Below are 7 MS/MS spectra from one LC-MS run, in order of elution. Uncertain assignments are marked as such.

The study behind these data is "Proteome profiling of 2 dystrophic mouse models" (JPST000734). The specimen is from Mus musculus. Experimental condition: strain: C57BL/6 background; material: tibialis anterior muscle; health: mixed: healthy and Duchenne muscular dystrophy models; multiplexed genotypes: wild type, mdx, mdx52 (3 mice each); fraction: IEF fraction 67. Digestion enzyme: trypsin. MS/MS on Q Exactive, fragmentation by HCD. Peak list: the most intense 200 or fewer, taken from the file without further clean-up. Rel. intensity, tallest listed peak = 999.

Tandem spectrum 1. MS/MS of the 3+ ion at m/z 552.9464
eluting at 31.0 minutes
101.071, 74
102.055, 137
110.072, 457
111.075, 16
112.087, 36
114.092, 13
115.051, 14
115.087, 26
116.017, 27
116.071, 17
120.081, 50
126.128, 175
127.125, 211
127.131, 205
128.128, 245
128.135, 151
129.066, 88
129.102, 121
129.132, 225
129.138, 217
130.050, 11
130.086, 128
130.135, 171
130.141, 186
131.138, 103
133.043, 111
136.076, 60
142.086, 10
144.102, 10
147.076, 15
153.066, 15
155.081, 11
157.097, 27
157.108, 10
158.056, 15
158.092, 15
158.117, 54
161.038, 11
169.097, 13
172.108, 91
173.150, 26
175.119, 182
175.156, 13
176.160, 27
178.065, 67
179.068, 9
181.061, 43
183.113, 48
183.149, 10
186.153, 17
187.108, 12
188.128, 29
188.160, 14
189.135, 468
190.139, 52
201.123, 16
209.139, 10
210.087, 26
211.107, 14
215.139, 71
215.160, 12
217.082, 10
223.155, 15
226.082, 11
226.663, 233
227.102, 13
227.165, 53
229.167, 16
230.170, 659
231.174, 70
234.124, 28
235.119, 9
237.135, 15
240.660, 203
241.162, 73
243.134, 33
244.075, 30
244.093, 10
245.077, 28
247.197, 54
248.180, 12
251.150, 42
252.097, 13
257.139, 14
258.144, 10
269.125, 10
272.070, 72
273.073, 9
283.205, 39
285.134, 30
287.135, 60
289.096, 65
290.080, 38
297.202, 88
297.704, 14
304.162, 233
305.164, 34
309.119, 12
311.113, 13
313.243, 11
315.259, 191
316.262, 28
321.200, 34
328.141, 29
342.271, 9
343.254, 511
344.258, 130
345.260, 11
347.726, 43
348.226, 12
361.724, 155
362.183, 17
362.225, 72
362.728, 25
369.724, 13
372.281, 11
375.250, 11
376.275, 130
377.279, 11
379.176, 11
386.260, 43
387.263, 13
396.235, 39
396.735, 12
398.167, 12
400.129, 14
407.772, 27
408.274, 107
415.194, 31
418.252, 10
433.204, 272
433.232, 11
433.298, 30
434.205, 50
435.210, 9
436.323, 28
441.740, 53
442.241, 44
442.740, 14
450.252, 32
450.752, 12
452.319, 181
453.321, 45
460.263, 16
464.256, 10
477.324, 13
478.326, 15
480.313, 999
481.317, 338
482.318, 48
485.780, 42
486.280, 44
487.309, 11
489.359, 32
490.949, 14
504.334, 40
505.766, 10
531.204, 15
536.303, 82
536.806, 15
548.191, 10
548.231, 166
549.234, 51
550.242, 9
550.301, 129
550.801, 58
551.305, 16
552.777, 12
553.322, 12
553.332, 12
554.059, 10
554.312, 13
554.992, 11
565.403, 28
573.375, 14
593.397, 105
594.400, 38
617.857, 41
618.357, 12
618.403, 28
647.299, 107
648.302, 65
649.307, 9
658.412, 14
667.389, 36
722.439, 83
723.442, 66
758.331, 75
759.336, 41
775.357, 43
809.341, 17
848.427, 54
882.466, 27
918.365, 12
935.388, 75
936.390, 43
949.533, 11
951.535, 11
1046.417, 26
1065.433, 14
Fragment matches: 101.07 immonium Q, 102.06 immonium E, 110.07 immonium H, 111.08 immonium H M+1, 112.09 immonium R-NH3, 126.13 tag reporter, 127.13 tag reporter, 127.13 tag reporter, 128.13 tag reporter, 128.14 tag reporter, 129.13 tag reporter, 129.14 tag reporter, 130.14 tag reporter, 130.14 tag reporter, 131.14 tag reporter, 133.04 immonium C(cam), 157.11 y1-H2O, 158.09 y1-NH3, 175.12 y1, 215.14 internal LE-CO, 217.08 internal DE-CO, 223.16 internal HL-CO, 230.17 tag ion, 231.17 tag ion M+1, 240.66 b2(2+), 241.16 b2(2+) M+1, 243.13 internal LE, 245.08 internal DE, 251.15 internal HL, 272.07 internal EC[Carbamidomethyl]-H2O, 273.07 internal EC[Carbamidomethyl]-H2O M+1, 287.14 y2-NH3, 289.10 internal C[Carbamidomethyl]Q, 290.08 internal EC[Carbamidomethyl], 297.20 b3(2+), 297.70 b3(2+) M+1, 304.16 y2, 305.16 y2 M+1, 315.26 a1, 316.26 a1 M+1, 343.25 b1, 344.26 b1 M+1, 345.26 b1 M+2, 361.72 b4(2+), 362.23 b4(2+) M+1, 362.73 b4(2+) M+2, 379.18 y6-H2O(2+), 415.19 y3-H2O, 433.20 y3, 434.21 y3 M+1, 435.21 y3 M+2, 441.74 b5(2+), 442.24 b5(2+) M+1, 442.74 b5(2+) M+2, 452.32 a2, 453.32 a2 M+1, 480.31 b2, 481.32 b2 M+1, 482.32 b2 M+2, 505.77 b6(2+), 531.20 y4-NH3, 548.23 y4, 549.23 y4 M+1, 550.24 y4 M+2, 565.40 a3, 593.40 b3, 594.40 b3 M+1, 647.30 y5, 648.30 y5 M+1, 649.31 y5 M+2, 722.44 b4, 723.44 b4 M+1, 758.33 y6-NH3, 759.34 y6-NH3 M+1, 775.36 y6, 882.47 b5, 918.37 y7-NH3, 935.39 y7, 936.39 y7 M+1, 1046.42 y8-H2O
Proposed peptides:
* [TMT6plex]-IHLEC[Carbamidomethyl]QVDED[Methyl]R (likely)
* [TMT6plex]-IHLEC[Carbamidomethyl]QVDEDR[Methyl] (unlikely)
Too few site-determining ions to place the modification firmly.

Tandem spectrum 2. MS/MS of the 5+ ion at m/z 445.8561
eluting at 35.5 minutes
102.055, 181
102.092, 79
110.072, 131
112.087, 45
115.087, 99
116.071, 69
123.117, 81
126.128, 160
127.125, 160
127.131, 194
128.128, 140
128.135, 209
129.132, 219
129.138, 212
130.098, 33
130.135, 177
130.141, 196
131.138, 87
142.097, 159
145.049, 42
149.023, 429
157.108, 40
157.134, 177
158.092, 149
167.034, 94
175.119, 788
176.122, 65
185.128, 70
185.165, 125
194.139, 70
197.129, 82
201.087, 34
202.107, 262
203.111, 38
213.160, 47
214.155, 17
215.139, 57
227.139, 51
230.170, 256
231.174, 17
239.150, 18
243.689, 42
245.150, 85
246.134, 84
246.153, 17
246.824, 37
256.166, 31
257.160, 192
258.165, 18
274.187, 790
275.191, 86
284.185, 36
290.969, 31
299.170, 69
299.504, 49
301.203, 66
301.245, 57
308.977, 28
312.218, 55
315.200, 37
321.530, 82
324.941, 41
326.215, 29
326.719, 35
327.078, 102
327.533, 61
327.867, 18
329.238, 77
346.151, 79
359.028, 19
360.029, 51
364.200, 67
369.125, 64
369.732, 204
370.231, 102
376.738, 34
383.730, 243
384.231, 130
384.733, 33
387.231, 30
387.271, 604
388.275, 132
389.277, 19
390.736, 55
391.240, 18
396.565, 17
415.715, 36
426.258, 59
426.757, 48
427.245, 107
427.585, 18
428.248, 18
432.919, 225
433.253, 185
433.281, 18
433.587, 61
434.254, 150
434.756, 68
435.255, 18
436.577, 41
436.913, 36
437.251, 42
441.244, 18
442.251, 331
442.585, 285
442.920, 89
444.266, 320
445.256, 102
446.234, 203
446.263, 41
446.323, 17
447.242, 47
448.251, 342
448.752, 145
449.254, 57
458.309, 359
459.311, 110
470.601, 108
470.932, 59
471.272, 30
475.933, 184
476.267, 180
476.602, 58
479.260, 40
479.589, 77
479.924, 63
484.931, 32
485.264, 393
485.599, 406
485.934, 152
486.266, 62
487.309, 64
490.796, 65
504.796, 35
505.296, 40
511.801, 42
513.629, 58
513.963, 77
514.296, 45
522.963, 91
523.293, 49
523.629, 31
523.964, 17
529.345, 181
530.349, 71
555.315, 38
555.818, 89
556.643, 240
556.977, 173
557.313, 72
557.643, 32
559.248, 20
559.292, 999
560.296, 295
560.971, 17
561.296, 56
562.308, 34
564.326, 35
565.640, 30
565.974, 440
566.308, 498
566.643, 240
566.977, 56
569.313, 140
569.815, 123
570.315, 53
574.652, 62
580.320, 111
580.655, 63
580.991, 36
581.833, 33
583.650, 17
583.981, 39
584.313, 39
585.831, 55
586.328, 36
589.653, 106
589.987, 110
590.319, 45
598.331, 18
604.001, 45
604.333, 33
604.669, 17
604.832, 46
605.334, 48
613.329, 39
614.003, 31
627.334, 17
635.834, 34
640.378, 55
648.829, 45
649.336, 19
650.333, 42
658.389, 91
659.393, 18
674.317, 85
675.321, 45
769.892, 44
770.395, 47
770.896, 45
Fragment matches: 102.06 immonium E, 110.07 immonium H, 112.09 immonium R-NH3, 126.13 tag reporter, 127.13 tag reporter, 127.13 tag reporter, 128.13 tag reporter, 128.14 tag reporter, 129.13 tag reporter, 129.14 tag reporter, 130.14 tag reporter, 130.14 tag reporter, 131.14 tag reporter, 157.11 y1-H2O, 157.13 internal AI-CO, 158.09 y1-NH3, 175.12 y1, 176.12 y1 M+1, 185.13 internal AI, 185.17 internal IV-CO, 194.14 y3(2+), 201.09 internal EA, 213.16 internal IV, 230.17 tag ion, 231.17 tag ion M+1, 256.17 internal AAI, 257.16 y2-NH3, 258.17 y2-NH3 M+1, 274.19 y2, 275.19 y2 M+1, 301.25 a1, 329.24 b1, 387.27 y3, 388.28 y3 M+1, 389.28 y3 M+2, 396.57 b6(3+), 415.72 b5(2+), 426.26 b2-H2O, 442.25 b7(3+), 442.59 b7(3+) M+1, 442.92 b7(3+) M+2, 458.31 y4, 459.31 y4 M+1, 485.26 b8(3+), 485.60 b8(3+) M+1, 485.93 b8(3+) M+2, 486.27 b8(3+) M+3, 522.96 b9(3+), 523.29 b9(3+) M+1, 523.63 b9(3+) M+2, 523.96 b9(3+) M+3, 529.35 y5, 530.35 y5 M+1, 559.29 b3, 560.30 b3 M+1, 561.30 b3 M+2, 565.97 b10(3+), 566.31 b10(3+) M+1, 566.64 b10(3+) M+2, 566.98 b10(3+) M+3, 585.83 b6-NH3(2+), 586.33 b6-NH3(2+) M+1, 589.65 b11(3+), 589.99 b11(3+) M+1, 590.32 b11(3+) M+2, 613.33 b12(3+), 640.38 y6-H2O, 658.39 y6, 659.39 y6 M+1, 674.32 b4, 675.32 b4 M+1
Proposed peptides:
* [TMT6plex]-VDDDRK[TMT6plex]HEIEAAIVR with an M+1 precursor (confident)
Molecular formula: C90[13C]8H164N26[15N]2O30 | Cleavages seen: 13 of 14 | Order taken from the database: none

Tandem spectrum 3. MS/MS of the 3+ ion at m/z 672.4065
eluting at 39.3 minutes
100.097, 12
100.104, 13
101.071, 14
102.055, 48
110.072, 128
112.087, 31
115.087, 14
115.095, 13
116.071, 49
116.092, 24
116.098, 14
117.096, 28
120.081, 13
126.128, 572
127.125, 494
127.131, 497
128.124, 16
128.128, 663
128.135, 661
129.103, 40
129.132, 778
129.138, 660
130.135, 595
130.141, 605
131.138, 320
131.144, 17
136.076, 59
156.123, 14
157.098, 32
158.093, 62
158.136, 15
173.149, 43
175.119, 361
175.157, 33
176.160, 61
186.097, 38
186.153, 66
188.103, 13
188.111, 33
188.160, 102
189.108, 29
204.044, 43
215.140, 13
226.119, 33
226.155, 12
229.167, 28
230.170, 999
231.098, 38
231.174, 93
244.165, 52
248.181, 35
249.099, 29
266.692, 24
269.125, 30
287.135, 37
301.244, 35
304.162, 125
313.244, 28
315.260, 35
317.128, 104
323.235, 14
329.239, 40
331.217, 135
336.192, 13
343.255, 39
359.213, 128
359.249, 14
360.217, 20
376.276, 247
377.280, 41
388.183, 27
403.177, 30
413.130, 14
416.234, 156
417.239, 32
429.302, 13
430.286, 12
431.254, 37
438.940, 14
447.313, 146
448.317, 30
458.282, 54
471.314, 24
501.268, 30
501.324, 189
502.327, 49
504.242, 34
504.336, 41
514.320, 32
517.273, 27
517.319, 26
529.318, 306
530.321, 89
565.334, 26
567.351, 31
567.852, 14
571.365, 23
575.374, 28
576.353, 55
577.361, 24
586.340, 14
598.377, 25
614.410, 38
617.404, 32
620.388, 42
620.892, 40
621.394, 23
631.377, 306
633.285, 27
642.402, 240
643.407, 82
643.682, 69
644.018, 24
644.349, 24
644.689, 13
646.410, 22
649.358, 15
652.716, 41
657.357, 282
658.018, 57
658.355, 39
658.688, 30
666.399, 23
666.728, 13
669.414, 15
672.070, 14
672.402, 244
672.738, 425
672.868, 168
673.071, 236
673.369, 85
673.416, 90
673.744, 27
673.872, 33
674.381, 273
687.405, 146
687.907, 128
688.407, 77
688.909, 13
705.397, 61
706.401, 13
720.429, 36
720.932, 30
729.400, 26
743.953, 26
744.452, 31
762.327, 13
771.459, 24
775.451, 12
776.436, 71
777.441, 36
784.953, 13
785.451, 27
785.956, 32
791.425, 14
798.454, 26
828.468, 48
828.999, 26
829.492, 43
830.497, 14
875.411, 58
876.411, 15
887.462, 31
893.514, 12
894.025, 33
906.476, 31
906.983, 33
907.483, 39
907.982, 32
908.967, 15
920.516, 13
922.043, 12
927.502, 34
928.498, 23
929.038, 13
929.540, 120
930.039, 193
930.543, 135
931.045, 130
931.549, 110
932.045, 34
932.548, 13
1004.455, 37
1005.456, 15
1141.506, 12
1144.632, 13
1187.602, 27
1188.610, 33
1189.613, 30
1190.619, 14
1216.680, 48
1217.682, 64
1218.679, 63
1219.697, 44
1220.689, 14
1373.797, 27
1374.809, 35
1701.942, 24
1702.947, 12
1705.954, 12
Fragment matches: 102.06 immonium E, 126.13 tag reporter, 127.13 tag reporter, 127.13 tag reporter, 128.12 tag reporter, 128.13 tag reporter, 128.14 tag reporter, 129.13 tag reporter, 129.14 tag reporter, 130.14 tag reporter, 130.14 tag reporter, 131.14 tag reporter, 131.14 tag reporter, 230.17 tag ion, 231.17 tag ion M+1, 331.22 a1, 359.21 b1, 359.25 y1-NH3, 360.22 b1 M+1, 376.28 y1, 377.28 y1 M+1, 416.23 b2, 417.24 b2 M+1, 429.30 y2-H2O, 430.29 y2-NH3, 447.31 y2, 448.32 y2 M+1, 501.32 a3, 502.33 a3 M+1, 529.32 b3, 530.32 b3 M+1, 567.35 y6(2+), 567.85 y6(2+) M+1, 576.35 y3, 577.36 y3 M+1, 598.38 internal PE[Methyl]K[TMT6plex], 614.41 a4, 620.39 b7(2+), 620.89 b7(2+) M+1, 621.39 b7(2+) M+2, 642.40 b4, 643.41 b4 M+1, 666.40 precursor-H2O(3+), 666.73 precursor-H2O(3+) M+1, 669.41 internal PE[Methyl]K[TMT6plex]A, 672.40 precursor(3+), 672.74 precursor(3+) M+1, 673.07 precursor(3+) M+2, 687.41 y8(2+), 687.91 y8(2+) M+1, 688.41 y8(2+) M+2, 688.91 y8(2+) M+3, 705.40 y4, 706.40 y4 M+1, 720.43 b9(2+), 720.93 b9(2+) M+1, 743.95 y9(2+), 744.45 y9(2+) M+1, 776.44 y5, 777.44 y5 M+1, 784.95 b10(2+), 798.45 internal PE[Methyl]K[TMT6plex]AE, 829.00 y11(2+), 927.50 internal PE[Methyl]K[TMT6plex]AEE, 928.50 internal PE[Methyl]K[TMT6plex]AEE M+1, 1373.80 y8, 1374.81 y8 M+1
Proposed peptides:
* [TMT6plex]-EGILPE[Methyl]K[TMT6plex]AEEAK[TMT6plex] (probable)
Molecular formula: C82[13C]12H158N17[15N]3O27 | Cleavages seen: 10 of 11 | Order taken from the database: P5-E6

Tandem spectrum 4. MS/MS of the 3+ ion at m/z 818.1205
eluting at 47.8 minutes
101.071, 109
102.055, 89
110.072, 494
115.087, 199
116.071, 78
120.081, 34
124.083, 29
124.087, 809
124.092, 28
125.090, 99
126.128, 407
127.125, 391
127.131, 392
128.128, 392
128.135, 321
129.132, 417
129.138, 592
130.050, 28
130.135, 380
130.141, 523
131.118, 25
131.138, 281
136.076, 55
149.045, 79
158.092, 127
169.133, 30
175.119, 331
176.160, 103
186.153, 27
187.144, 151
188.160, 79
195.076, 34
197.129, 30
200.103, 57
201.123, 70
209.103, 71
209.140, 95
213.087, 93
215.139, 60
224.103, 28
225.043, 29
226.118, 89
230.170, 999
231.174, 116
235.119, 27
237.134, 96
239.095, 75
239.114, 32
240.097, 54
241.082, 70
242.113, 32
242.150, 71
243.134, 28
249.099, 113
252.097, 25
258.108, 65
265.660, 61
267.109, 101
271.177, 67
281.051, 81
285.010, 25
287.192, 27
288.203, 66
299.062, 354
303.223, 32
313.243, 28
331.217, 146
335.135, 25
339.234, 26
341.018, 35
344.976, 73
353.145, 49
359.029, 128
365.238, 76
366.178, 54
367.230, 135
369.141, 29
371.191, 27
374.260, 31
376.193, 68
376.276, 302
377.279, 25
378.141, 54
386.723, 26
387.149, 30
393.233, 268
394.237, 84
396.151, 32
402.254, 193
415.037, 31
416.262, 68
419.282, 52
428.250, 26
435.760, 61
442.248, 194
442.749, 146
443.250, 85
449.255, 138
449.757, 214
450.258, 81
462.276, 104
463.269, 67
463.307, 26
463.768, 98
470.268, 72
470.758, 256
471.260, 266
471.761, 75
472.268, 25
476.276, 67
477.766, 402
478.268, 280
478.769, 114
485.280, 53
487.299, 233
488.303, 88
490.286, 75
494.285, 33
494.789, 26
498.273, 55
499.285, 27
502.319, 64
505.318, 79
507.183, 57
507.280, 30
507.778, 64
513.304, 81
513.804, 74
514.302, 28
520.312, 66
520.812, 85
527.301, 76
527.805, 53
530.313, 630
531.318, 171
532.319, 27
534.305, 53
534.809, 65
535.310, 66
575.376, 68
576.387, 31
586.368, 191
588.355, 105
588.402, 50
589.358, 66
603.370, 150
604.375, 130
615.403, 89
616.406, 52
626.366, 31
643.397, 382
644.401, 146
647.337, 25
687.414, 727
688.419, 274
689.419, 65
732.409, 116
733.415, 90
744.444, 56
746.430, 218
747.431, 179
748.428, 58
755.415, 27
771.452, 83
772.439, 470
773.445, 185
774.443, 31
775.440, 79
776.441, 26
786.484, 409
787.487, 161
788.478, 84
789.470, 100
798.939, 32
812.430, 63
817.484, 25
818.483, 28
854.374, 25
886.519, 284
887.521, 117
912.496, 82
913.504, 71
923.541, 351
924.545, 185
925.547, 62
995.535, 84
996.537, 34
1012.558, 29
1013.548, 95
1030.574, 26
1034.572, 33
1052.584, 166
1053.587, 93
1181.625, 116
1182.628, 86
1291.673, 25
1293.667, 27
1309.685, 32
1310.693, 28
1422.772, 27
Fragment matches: 101.07 immonium Q, 102.06 immonium E, 110.07 immonium H, 126.13 tag reporter, 127.13 tag reporter, 127.13 tag reporter, 128.13 tag reporter, 128.14 tag reporter, 129.13 tag reporter, 129.14 tag reporter, 130.14 tag reporter, 130.14 tag reporter, 131.14 tag reporter, 158.09 y1-NH3, 175.12 y1, 230.17 tag ion, 231.17 tag ion M+1, 271.18 y2-NH3, 288.20 y2, 303.22 a1, 331.22 b1, 366.18 internal EHV, 369.14 internal QEE-H2O, 371.19 internal QLE, 374.26 a2, 378.14 internal EEH-H2O, 387.15 internal QEE, 396.15 internal EEH, 402.25 b2, 416.26 y3, 462.28 y8(2+), 470.27 y4-NH3, 487.30 y4, 488.30 y4 M+1, 502.32 a3, 530.31 b3, 531.32 b3 M+1, 532.32 b3 M+2, 586.37 y5, 615.40 a4, 616.41 a4 M+1, 626.37 b4-NH3, 643.40 b4, 644.40 b4 M+1, 687.41 y6, 688.42 y6 M+1, 689.42 y6 M+2, 744.44 a5, 755.42 b5-NH3, 772.44 b5, 773.45 b5 M+1, 774.44 b5 M+2, 786.48 y7, 787.49 y7 M+1, 923.54 y8, 924.55 y8 M+1, 925.55 y8 M+2, 1012.56 b7-NH3, 1034.57 y9-H2O, 1052.58 y9, 1053.59 y9 M+1, 1181.63 y10, 1182.63 y10 M+1, 1291.67 y11-H2O, 1309.69 y11, 1310.69 y11 M+1, 1422.77 y12
Proposed peptides:
* [TMT6plex]-TAQLERTLQEEHVTVAQLR with an M+1 precursor (probable)
* [TMT6plex]-TAQLERTLQ[Deamidated]EEHVTVAQLR (unlikely)
Either deamidation, or the instrument picked a heavier isotope.
Molecular formula: C102[13C]4H180N31[15N]O34 | Cleavages seen: 17 of 18 | Order taken from the database: R6-T7

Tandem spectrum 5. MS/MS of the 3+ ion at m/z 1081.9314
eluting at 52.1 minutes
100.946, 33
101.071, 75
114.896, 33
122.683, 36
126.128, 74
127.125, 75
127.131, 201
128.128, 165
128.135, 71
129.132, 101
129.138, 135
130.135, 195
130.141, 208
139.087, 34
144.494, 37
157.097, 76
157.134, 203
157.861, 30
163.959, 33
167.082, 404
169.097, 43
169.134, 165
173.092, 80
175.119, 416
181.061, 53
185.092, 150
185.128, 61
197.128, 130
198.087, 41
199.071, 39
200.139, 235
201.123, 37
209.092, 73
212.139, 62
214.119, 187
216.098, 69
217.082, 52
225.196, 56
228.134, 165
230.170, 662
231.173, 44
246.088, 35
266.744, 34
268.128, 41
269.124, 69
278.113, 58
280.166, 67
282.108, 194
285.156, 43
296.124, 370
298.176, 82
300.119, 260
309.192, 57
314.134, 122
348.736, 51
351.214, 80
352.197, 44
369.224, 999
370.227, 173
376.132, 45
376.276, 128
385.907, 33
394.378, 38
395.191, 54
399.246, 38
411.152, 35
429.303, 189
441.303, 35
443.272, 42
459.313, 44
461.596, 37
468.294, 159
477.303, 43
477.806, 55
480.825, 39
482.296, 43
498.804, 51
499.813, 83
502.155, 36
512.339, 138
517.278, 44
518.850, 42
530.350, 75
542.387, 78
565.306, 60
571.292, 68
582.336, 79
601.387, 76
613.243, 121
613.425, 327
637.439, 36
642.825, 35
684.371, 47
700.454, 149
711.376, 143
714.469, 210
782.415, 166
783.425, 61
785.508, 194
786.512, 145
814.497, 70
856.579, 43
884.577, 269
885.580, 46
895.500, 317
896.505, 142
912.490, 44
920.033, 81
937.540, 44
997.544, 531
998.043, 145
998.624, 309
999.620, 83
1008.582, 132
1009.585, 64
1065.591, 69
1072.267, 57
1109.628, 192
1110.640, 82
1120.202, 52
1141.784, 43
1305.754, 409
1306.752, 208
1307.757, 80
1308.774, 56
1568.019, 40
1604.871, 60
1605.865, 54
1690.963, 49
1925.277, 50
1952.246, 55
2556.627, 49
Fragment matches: 101.07 immonium Q, 126.13 tag reporter, 127.13 tag reporter, 127.13 tag reporter, 128.13 tag reporter, 128.14 tag reporter, 129.13 tag reporter, 129.14 tag reporter, 130.14 tag reporter, 130.14 tag reporter, 157.13 a2, 175.12 y1, 185.13 b2, 230.17 tag ion, 231.17 tag ion M+1, 280.17 internal PVT-H2O, 282.11 internal PSD-H2O, 285.16 internal AVN, 296.12 internal PSE-H2O, 298.18 internal PVT, 300.12 internal PSD, 314.13 internal PSE, 348.74 b5-H2O(2+), 351.21 y3-H2O, 352.20 y3-NH3, 369.22 y3, 370.23 y3 M+1, 468.29 y4, 499.81 b8(2+), 512.34 internal AK[TMT6plex]T-H2O, 530.35 internal AK[TMT6plex]T, 542.39 internal IAK[TMT6plex], 565.31 y5-NH3, 582.34 y5, 601.39 internal AK[TMT6plex]TA, 613.24 internal PSEPSD, 613.43 b4, 711.38 y6, 714.47 b5, 782.42 y7, 783.43 y7 M+1, 785.51 b6, 786.51 b6 M+1, 856.58 a7, 884.58 b7, 885.58 b7 M+1, 895.50 y8, 896.51 y8 M+1, 998.62 b8, 999.62 b8 M+1, 1008.58 y9, 1009.59 y9 M+1, 1109.63 y10, 1110.64 y10 M+1, 1305.75 y12, 1306.75 y12 M+1, 1307.76 y12 M+2, 1604.87 y15, 1605.87 y15 M+1
Proposed peptides:
* AIAK[TMT6plex]TAVNISQPSEPSDPVTILAENVPPR (confident)
Molecular formula: C140[13C]4H240N37[15N]O46 | Cleavages seen: 17 of 28 | Order taken from the database: A1-I2, A3-K4, I9-E14, P15-D17, P18-V19

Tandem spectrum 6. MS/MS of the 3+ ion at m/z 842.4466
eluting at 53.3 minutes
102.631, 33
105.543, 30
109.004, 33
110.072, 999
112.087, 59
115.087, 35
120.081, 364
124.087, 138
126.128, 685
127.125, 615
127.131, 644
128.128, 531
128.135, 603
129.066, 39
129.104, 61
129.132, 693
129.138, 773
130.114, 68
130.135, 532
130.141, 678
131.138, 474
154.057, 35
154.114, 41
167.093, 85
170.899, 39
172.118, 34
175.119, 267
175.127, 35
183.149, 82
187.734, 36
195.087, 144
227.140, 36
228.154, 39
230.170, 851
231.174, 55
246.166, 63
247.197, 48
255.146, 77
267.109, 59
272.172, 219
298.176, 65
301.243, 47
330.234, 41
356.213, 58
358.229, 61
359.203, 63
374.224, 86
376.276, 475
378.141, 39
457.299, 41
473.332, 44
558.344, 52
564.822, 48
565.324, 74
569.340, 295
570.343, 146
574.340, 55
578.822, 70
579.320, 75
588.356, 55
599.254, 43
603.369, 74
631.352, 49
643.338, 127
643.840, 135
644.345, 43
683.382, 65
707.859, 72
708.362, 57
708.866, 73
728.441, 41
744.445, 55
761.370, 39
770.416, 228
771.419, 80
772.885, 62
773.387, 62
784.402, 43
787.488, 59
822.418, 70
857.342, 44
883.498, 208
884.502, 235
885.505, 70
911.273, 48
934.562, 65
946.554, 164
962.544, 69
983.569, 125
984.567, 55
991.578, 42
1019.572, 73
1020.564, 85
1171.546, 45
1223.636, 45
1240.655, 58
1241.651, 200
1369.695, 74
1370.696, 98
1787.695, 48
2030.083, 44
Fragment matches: no ion series assigned
Proposed peptides: no reliable match

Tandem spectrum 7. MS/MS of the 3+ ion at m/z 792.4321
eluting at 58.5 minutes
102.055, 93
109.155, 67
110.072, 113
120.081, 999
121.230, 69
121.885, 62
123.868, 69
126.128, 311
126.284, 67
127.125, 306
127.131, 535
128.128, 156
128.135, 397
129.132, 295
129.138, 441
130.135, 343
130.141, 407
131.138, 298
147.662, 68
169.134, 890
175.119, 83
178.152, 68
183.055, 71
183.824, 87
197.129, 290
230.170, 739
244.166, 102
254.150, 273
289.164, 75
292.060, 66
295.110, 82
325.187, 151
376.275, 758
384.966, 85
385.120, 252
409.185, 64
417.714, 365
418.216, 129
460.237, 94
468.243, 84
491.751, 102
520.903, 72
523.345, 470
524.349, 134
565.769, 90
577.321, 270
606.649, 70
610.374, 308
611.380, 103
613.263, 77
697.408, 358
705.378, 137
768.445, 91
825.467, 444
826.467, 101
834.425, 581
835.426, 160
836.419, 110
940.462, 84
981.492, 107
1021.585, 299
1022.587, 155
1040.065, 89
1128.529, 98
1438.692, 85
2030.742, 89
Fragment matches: 102.06 immonium E, 120.08 immonium F, 126.13 tag reporter, 127.13 tag reporter, 127.13 tag reporter, 128.13 tag reporter, 128.14 tag reporter, 129.13 tag reporter, 129.14 tag reporter, 130.14 tag reporter, 130.14 tag reporter, 131.14 tag reporter, 169.13 internal PV-CO, 197.13 internal PV, 230.17 tag ion, 254.15 internal PVG, 295.11 internal FM[Oxidation], 325.19 internal PVGA, 376.28 y1, 523.35 y2, 524.35 y2 M+1, 577.32 b3, 610.37 y3, 611.38 y3 M+1, 697.41 y4, 705.38 b4, 768.45 y5, 825.47 y6, 826.47 y6 M+1, 834.43 b5, 835.43 b5 M+1, 981.49 b6, 1021.59 y8, 1022.59 y8 M+1, 1128.53 b7
Proposed peptides:
* [TMT6plex]-LAM[Dioxidation]QEFM[Oxidation]ILPVGASSFK[TMT6plex] (probable)
Molecular formula: C102[13C]8H177N21[15N]2O30S2 | Cleavages seen: 12 of 16 | Order taken from the database: L1-M3, P10-V11